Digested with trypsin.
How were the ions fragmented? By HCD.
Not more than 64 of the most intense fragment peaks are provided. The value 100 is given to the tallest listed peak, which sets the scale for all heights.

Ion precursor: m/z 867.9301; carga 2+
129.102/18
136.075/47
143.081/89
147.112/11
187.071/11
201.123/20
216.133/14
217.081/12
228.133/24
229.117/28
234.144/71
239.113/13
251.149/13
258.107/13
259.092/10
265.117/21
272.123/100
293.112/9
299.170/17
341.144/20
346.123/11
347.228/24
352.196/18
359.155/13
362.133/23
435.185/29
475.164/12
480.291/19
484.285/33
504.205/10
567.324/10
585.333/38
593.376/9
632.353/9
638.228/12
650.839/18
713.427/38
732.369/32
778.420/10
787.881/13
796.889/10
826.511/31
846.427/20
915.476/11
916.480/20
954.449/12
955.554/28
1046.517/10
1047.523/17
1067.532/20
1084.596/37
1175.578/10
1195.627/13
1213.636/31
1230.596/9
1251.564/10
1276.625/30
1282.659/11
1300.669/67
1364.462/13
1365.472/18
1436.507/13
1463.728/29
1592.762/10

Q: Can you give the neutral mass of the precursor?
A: A neutral mass of 1733.846 Da follows from (m/z − 1.00728) × 2.

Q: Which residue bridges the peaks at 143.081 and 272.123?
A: Measured gap 129.042 versus residue mass 129.043: a match to glutamate (E).

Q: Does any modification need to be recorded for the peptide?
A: Yes. Modification entry: carbamylation on the N-terminus.

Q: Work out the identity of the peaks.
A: b(2) at 272.123 | b(1) at 143.081 | y(2) at 234.144 | y(11) at 1300.669 | imm(Y) at 136.075 | y(5) at 585.333 | y(6) at 713.427 | y(9) at 1084.596 | y(4) at 484.285 | y(12) 2+ at 732.369 | y(10) at 1213.636 | y(7) at 826.511 | b(3) at 435.185 | y(12) at 1463.728 | y(8) at 955.554 | y(3) at 347.228 | int. EY-CO at 265.117 | int. IS at 201.123 | int. LKTH at 480.291 | y(1)-H2O at 129.102 | int. THI at 352.196 | y(11) 2+ at 650.839 | y(2)-H2O at 216.133 | int. HI at 251.149 | int. TH at 239.113 | y(10)-H2O at 1195.627 | y(13)-H2O 2+ at 787.881 | int. SEEE at 475.164 | int. SE at 217.081 | y(1) at 147.112 | int. SEE at 346.123 | y(11)-H2O at 1282.659 | y(13) 2+ at 796.889 | y(5)-H2O at 567.324 | b(10) at 1251.564 | int. EE at 259.092 | y(13) at 1592.762 | b(4)-H2O at 504.205 | int. EY at 293.112

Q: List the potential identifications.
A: [Carbamyl]-VEYSEEELKTHISK (0.99)

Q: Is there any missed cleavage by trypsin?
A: missed=1; after K9.